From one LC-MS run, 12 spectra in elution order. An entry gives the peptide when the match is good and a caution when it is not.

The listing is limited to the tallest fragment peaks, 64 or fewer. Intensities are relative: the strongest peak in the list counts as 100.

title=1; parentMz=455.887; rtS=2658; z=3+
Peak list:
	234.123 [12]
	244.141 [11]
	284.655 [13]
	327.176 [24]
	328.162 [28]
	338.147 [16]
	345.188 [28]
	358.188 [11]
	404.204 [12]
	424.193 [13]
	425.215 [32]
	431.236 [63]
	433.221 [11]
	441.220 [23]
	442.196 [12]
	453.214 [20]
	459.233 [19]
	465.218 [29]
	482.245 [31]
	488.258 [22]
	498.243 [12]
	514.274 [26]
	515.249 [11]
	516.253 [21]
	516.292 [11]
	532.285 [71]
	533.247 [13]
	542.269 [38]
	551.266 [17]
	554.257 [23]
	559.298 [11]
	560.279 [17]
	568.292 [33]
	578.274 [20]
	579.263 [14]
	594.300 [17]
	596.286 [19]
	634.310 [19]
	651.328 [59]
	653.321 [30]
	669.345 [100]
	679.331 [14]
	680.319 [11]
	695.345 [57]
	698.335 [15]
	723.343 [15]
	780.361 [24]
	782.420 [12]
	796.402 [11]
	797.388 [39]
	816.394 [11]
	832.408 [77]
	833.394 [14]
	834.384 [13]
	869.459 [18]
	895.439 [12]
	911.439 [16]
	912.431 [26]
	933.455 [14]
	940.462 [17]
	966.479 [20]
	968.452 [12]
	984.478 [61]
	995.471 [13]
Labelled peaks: 578.274: y5 | 560.279: b5 | 542.269: b5-H2O
Assignment: DAPYLDLAPYMP (0.60)

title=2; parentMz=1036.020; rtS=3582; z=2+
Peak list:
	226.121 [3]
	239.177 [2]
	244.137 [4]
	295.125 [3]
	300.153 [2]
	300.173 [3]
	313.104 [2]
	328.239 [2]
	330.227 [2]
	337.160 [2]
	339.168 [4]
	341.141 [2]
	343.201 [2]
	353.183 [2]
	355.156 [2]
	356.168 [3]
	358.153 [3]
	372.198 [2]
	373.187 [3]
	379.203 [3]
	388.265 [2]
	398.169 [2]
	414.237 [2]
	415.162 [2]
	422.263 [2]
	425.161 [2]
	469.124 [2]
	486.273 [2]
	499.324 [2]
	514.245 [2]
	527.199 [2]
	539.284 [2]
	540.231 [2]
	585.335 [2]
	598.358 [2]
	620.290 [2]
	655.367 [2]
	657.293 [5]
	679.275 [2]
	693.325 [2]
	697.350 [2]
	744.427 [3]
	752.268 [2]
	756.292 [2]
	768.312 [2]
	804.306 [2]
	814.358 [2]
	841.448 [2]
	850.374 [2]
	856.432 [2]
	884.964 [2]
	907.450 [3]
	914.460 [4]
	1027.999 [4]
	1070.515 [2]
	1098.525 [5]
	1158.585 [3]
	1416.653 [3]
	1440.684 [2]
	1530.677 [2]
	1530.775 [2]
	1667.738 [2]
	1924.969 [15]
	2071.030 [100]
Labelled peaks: 744.427: y6 | 1158.585: y10 | 1416.653: y12 | 914.460: y16 2+ | 343.201: b3 | 655.367: b6 | 1098.525: b10 | 1440.684: b13 | 1924.969: b17 | 841.448: y7-H2O | 1070.515: y9-NH3 | 226.121: b2-H2O | 2071.030: prec
Assignment: DKVQALEEANNDLENKIQ (0.90)
Theoretical neutral mass: 2070.0229 Da
Bonds covered: 8 of 17

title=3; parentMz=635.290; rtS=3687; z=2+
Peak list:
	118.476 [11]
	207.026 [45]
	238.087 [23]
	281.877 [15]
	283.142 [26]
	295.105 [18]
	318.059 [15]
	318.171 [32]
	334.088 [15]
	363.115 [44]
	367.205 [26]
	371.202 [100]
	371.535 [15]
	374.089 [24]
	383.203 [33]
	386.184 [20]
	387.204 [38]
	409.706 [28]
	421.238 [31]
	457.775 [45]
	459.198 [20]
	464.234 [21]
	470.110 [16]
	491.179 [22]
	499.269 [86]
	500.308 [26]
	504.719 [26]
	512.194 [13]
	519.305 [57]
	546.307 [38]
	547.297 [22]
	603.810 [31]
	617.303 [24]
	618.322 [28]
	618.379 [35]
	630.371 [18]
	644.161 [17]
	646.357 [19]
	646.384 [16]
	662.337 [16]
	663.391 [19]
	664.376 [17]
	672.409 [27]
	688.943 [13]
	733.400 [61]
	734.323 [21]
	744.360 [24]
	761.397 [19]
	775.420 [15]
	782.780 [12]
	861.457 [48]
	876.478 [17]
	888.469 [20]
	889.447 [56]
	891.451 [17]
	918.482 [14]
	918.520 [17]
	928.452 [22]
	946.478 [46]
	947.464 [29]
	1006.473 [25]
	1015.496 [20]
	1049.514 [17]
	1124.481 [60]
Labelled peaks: 371.202: b3 | 499.269: b4 | 662.337: b5 | 761.397: b6 | 889.447: b7 | 946.478: b8 | 363.115: y4-H2O | 744.360: b6-NH3 | 928.452: b8-H2O | 733.400: a6 | 861.457: a7 | 918.482: a8
Assignment: DVRQYVQGC[+45.9877]GV (0.90)

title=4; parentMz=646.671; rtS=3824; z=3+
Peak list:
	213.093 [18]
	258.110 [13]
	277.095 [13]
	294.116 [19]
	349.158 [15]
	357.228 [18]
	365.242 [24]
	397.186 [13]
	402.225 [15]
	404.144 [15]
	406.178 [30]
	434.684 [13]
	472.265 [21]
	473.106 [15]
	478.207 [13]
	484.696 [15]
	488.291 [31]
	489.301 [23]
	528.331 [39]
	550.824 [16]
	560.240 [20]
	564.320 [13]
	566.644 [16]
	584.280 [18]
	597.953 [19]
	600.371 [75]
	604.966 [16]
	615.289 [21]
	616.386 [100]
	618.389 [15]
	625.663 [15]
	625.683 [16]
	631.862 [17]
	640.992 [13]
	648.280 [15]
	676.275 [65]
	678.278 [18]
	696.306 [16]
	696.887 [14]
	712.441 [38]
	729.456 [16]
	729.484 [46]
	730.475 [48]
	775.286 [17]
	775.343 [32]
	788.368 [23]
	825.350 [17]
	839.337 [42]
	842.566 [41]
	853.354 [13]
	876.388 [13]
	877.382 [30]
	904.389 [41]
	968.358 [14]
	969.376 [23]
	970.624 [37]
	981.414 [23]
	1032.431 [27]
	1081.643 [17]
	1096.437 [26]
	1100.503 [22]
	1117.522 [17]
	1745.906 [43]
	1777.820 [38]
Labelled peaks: 616.386: y5 | 729.484: y6 | 365.242: y6 2+ | 842.566: y7 | 970.624: y8 | 631.862: y10 2+ | 676.275: b5 | 839.337: b6 | 484.696: b7 2+ | 1096.437: b8 | 528.331: y4-NH3 | 712.441: y6-NH3 | 1081.643: y9-H2O | 775.343: b6-CH4SO | 904.389: b7-CH4SO | 648.280: a5 | 640.992: prec-NH3 3+
Assignment: DM(+15.99)RQEYEQLIAKNRK (0.90)
Theoretical neutral mass: 1936.9789 Da
Bonds covered: 6 of 14

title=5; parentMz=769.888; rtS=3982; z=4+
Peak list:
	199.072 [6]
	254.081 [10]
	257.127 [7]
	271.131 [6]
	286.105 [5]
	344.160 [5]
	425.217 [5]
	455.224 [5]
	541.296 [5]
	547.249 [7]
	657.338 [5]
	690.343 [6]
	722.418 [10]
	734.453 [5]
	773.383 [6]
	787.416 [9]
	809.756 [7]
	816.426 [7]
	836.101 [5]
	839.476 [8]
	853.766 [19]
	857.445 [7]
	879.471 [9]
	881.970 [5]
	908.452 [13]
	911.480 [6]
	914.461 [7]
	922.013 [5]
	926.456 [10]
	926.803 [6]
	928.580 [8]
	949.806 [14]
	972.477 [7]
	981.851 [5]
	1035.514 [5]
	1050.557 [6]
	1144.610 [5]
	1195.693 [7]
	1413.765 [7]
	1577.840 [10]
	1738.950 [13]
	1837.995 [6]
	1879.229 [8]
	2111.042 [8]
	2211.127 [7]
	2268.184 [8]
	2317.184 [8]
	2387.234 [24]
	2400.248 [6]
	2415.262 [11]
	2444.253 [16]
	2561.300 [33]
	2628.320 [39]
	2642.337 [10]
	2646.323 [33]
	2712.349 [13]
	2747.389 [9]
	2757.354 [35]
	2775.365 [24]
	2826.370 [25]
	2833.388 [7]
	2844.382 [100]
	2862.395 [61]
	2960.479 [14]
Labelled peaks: 881.970: y16 2+ | 2387.234: b23 | 2444.253: b24 | 853.766: b25 3+ | 2646.323: b26 | 2775.365: b27 | 2862.395: b28 | 2268.184: b22-H2O | 2628.320: b26-H2O | 2757.354: b27-H2O | 2844.382: b28-H2O | 425.217: internal-QQPA
Assignment: DSSSGIGKTGQQPAKKRLNFGQTGDSESVP (0.60)

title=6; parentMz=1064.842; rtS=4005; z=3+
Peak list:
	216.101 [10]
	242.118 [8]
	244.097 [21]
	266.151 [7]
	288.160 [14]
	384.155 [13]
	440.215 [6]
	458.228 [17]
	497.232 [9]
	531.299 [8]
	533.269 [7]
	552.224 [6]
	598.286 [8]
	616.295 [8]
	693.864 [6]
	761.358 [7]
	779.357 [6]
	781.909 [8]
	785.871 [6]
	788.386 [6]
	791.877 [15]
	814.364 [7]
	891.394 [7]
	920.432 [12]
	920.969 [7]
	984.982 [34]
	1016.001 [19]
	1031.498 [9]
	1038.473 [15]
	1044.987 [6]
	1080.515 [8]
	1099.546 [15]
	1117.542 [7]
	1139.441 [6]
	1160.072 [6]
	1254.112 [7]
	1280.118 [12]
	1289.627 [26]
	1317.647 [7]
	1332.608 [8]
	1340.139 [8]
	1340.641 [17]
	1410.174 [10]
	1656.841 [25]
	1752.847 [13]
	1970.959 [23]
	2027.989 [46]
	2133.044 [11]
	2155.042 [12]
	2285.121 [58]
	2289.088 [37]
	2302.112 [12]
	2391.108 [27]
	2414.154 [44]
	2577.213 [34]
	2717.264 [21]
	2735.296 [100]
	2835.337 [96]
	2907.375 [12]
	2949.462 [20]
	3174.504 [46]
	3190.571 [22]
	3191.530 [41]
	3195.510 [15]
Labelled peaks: 288.160: y3 | 1038.473: y10 | 1656.841: y15 | 1970.959: y18 | 2027.989: y19 | 1099.546: y21 2+ | 2285.121: y22 | 2414.154: y23 | 2577.213: y24 | 2735.296: y26 | 2949.462: y28 | 244.097: b3 | 458.228: b5 | 616.295: b7 | 779.357: b8 | 2155.042: b21 | 920.432: y17-NH3 2+ | 1280.118: y24-H2O 2+ | 2717.264: y26-H2O | 1410.174: y27-NH3 2+ | 440.215: b5-H2O | 497.232: b6-H2O | 598.286: b7-H2O | 761.358: b8-H2O | 216.101: a3
Assignment: DGALTGTYESAVGNAESRYVLTGRYDSAPAT (0.90)
Theoretical neutral mass: 3191.5007 Da
Bonds covered: 11 of 30

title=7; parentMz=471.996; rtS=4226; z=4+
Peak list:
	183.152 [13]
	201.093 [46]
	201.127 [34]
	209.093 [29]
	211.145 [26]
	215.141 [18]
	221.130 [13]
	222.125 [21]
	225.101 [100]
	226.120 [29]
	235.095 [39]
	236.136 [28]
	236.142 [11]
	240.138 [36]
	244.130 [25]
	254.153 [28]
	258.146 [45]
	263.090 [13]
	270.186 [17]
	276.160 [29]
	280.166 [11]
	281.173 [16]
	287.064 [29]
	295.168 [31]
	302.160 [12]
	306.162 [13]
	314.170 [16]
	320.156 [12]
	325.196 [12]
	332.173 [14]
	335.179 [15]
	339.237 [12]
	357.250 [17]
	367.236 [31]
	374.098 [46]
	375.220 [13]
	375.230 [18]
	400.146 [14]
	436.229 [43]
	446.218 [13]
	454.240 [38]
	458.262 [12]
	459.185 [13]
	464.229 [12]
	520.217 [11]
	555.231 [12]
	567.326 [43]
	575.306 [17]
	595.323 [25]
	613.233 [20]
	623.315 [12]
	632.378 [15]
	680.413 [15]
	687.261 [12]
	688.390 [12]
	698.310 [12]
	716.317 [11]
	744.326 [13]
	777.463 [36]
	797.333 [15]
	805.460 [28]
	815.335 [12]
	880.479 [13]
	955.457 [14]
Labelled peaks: 276.160: y2 | 575.306: y5 | 688.390: y6 | 244.130: b2 | 258.146: y2-H2O | 226.120: b2-H2O
Assignment: DKPLLEKSHC[+45.9877]IAEVEK (0.90)

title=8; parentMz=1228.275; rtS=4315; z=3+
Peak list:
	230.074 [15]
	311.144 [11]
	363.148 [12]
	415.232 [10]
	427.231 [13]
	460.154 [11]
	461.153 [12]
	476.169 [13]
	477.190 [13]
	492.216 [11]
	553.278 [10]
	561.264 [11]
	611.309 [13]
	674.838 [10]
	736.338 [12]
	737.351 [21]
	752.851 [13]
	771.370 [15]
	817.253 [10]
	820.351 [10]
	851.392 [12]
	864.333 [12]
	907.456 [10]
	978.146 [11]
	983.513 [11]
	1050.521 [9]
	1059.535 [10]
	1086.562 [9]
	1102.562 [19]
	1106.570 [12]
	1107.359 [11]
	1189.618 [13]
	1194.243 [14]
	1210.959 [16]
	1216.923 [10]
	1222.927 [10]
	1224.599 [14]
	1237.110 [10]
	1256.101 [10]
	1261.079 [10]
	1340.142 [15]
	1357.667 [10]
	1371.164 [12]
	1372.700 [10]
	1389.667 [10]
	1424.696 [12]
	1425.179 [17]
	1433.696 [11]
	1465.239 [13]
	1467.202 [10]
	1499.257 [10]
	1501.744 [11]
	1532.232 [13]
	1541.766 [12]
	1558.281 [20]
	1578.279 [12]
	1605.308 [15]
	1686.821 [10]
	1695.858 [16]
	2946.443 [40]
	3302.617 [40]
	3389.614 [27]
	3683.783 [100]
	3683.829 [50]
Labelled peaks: 736.338: y7 | 1106.570: y11 | 1189.618: y23 2+ | 230.074: b2 | 752.851: b13 2+ | 1424.696: b26 2+ | 3302.617: b30 | 3389.614: b31 | 363.148: y4-H2O | 851.392: b15-H2O 2+ | 1465.239: b27-H2O 2+ | 1686.821: b31-NH3 2+
Assignment: DNVM(+15.99)ITDEEEIKATNPVATERFGTVAVNLQSSST (0.60)

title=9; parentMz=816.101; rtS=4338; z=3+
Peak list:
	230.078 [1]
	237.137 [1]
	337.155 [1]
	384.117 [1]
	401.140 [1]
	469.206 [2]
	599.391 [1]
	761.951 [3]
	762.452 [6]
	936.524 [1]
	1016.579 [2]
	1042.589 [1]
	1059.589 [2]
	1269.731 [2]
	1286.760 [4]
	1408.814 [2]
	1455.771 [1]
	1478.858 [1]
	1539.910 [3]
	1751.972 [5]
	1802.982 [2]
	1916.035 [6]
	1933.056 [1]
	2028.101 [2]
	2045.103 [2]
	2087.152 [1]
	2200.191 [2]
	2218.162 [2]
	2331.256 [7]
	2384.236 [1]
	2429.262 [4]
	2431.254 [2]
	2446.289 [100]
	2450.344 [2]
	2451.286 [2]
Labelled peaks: 599.391: y5 | 762.452: y6 | 1286.760: y11 | 1539.910: y13 | 1933.056: y16 | 2331.256: y20 | 230.078: b2 | 401.140: b4 | 2218.162: b19 | 1059.589: y9-NH3 | 1269.731: y11-NH3 | 761.951: y13-NH3 2+ | 1751.972: y15-H2O | 1916.035: y16-NH3 | 2028.101: y17-H2O | 2200.191: y19-NH3 | 384.117: b4-NH3 | 2446.289: prec
Assignment: DNNGLYTEPRPIGTRYLTRPL (0.90)
Theoretical neutral mass: 2445.2765 Da
Bonds covered: 9 of 20

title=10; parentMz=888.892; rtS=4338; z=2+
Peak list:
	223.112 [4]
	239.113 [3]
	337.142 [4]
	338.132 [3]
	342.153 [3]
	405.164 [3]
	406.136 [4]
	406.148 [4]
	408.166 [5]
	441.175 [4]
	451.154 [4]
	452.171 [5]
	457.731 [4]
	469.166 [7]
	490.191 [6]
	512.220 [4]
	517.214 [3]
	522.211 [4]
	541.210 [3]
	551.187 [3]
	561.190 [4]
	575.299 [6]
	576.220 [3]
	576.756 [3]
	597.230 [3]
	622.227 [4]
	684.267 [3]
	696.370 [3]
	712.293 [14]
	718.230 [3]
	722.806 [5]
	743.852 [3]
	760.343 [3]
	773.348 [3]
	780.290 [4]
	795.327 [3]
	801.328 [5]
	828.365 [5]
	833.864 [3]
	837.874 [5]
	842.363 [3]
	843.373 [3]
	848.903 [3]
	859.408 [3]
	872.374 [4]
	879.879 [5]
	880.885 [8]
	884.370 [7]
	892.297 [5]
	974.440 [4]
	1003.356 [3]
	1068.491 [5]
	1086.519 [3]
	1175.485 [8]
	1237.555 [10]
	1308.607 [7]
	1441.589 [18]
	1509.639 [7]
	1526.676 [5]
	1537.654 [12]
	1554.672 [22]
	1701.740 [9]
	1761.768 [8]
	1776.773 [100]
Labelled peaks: 223.112: y2 | 1237.555: y11 | 1308.607: y12 | 469.166: b4 | 597.230: b6 | 1003.356: b9 | 1441.589: b13 | 1554.672: b14 | 1701.740: b15 | 451.154: b4-H2O | 712.293: b13-H2O 2+ | 1537.654: b14-NH3 | 842.363: b15-H2O 2+ | 441.175: a4 | 1526.676: a14 | 879.879: prec-H2O 2+ | 1776.773: prec
Assignment: DESHAGC[+45.9877]EKSLHTLFG (0.90)

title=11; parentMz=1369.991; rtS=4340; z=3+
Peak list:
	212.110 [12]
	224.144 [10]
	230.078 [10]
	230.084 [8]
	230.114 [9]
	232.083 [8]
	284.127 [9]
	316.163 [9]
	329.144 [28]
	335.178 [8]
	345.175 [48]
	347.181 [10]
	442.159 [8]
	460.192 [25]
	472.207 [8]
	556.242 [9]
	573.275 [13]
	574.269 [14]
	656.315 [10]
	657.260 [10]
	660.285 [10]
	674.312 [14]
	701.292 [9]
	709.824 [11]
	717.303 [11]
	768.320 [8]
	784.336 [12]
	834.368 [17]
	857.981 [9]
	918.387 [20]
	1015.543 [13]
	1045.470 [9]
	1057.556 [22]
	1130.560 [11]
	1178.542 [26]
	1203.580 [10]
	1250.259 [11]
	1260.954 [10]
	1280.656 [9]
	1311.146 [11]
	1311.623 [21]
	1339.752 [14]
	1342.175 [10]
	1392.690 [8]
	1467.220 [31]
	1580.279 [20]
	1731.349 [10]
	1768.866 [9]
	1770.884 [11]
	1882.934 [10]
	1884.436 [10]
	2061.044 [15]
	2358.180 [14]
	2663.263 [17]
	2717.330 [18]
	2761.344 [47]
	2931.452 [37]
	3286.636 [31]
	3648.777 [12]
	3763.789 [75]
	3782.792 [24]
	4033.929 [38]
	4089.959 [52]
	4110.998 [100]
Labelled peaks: 345.175: y4 | 230.078: b2 | 329.144: b3 | 460.192: b4 | 573.275: b5 | 674.312: b6 | 918.387: b8 | 2761.344: b25 | 2931.452: b27 | 3286.636: b30 | 3648.777: b34 | 3763.789: b35 | 230.114: y3-H2O | 717.303: y8-H2O | 1045.470: y11-H2O | 556.242: b5-NH3 | 656.315: b6-H2O | 284.127: internal-DPA
Assignment: DNVMITDEEEIKATNPVATERFGTVAVNLQSSSTDPATG (0.90)
Theoretical neutral mass: 4106.9590 Da
Bonds covered: 11 of 38

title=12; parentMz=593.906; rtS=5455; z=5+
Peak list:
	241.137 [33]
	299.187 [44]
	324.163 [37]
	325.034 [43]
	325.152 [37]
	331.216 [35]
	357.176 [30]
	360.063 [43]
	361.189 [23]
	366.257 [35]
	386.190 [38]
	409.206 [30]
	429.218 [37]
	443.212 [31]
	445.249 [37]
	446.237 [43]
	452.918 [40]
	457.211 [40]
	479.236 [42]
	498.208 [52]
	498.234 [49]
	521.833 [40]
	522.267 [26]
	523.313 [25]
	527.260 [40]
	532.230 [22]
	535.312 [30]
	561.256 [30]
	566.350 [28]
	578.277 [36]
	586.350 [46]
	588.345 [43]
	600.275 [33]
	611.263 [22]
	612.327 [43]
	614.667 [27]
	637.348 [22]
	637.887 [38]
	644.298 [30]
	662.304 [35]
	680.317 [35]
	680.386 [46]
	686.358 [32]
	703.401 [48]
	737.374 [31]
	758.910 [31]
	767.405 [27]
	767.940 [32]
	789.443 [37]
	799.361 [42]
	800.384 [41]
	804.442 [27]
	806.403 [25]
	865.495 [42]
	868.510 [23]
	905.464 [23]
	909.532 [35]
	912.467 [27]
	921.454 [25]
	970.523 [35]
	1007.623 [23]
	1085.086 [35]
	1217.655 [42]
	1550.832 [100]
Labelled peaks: 637.887: y10 2+ | 1550.832: y12 | 970.523: y15 2+ | 561.256: b5 | 662.304: b6 | 799.361: b7 | 457.211: b8 2+ | 578.277: b10 2+ | 680.317: b17 3+ | 767.405: y12-NH3 2+ | 644.298: b6-H2O
Assignment: DTSTRTHNLEPYFESFINNLRRRV (0.90)
Theoretical neutral mass: 2964.4955 Da
Bonds covered: 9 of 23

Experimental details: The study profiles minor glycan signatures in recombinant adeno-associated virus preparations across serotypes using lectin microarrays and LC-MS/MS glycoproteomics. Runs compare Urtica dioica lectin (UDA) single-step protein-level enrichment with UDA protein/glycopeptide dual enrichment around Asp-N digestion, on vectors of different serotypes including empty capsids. Experimental condition: organism: adeno-associated virus (recombinant vector); material: purified recombinant AAV vector preparation. Enzymatic digestion was performed using Asp-N. Instrument | timsTOF fleX MALDI-2.